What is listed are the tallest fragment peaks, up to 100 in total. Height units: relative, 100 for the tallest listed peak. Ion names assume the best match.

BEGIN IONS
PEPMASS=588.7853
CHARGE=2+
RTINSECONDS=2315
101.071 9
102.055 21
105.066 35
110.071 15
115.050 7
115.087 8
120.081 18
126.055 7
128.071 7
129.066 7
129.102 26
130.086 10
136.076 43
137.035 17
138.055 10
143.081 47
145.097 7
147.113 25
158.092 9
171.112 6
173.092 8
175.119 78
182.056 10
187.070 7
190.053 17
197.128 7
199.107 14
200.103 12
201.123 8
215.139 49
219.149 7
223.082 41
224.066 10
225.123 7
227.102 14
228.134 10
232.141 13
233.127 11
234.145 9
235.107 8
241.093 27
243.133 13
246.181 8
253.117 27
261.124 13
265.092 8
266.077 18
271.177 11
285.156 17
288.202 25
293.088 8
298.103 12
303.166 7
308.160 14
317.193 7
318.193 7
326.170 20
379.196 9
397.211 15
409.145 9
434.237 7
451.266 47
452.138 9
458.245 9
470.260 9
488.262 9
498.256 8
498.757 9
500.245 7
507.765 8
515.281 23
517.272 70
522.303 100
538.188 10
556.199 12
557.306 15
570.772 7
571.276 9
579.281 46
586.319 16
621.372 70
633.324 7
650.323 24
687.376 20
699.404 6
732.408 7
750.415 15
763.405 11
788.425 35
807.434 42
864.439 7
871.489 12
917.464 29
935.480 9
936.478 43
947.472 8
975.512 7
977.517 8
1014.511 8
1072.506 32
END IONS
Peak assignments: 175.119 y1+ | 288.202 y2+ | 451.266 y3+ | 522.303 y4+ | 621.372 y5+ | 750.415 y6+ | 807.434 y7+ | 936.478 y8+ | 241.093 b2+ | 556.199 b5+ | 158.092 y1-NH3+ | 271.177 y2-NH3+ | 434.237 y3-NH3+ | 732.408 y6-H2O+ | 1072.506 y9-NH3+ | 223.082 b2-H2O+ | 409.145 b4-H2O+ | 538.188 b5-H2O+ | 102.055 imm E | 110.071 imm H | 136.076 imm Y
ID: SH[+15.9949]EGEVAYIR
How sure: medium, 75%
Observed mass: 1175.556 Da

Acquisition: The biological source of the sample is Drosophila melanogaster. Protease used: trypsin. Acquisition: HCD on Q Exactive.